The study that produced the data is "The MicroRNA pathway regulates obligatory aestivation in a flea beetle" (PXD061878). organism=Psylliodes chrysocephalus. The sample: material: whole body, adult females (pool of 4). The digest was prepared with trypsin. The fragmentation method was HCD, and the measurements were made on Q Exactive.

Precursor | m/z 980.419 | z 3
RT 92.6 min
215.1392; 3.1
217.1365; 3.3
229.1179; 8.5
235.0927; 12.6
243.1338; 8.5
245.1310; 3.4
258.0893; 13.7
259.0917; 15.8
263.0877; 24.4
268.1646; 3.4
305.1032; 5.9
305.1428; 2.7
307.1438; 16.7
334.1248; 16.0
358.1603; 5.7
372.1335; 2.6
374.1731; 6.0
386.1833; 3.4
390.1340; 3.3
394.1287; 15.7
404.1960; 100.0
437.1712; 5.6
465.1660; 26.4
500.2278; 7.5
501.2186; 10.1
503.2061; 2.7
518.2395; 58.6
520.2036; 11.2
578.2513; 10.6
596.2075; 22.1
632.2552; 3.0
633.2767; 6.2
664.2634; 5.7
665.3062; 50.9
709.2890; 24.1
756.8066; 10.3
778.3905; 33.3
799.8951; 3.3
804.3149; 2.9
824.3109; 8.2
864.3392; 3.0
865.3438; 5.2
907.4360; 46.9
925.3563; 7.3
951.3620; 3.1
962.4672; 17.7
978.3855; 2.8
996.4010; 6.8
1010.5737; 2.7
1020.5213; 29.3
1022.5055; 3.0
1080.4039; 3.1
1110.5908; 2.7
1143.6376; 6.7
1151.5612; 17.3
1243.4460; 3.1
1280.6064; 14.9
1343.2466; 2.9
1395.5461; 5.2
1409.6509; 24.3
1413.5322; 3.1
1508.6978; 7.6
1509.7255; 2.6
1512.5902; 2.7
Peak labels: 307.14: y2 +C[Carbamidomethyl]K; 404.20: y3 +P; 518.24: y4 +N; 665.31: y5 +F; 778.39: y6 +I; 907.44: y7 +E; 1020.52: y8 +L; 1151.56: y9 +M; 1280.61: y10 +E; 1409.65: y11 +E; 1508.70: y12 +V; 263.09: b2 +MM; 394.13: b3 +M; 465.17: b4 +A; 596.21: b5 +M; 709.29: b6 +I; 824.31: b7 +D; 925.36: b8 +T; 996.40: b9 +A; 386.18: y3-H2O; 500.23: y4-H2O; 501.22: y4-NH3; 978.39: b9-H2O; 1413.53: b13-H2O; 1512.59: b14-H2O; 235.09: a2; 437.17: a4; 215.14: internal LE-CO; 217.14: internal MI-CO; 229.12: internal ID; 243.13: internal LE; 245.13: internal MI; 258.09: internal PC[Carbamidomethyl]; 259.09: internal EE; 334.12: internal MMA; 358.16: internal VEE; 372.13: internal NPC[Carbamidomethyl]; 374.17: internal EML; 390.13: internal EEM
Call: MMMAMIDTAC[Carbamidomethyl]SSTVEEMLEIFNPC[Carbamidomethyl]K
Posterior probability: 99%
Modified residues: carbamidomethylation on C10 and carbamidomethylation on C24 | Explained intensity: 84% | Bond coverage: 19 of 24 | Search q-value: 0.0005 | Order not fixed by the main ion series: C10-T13, C24-K25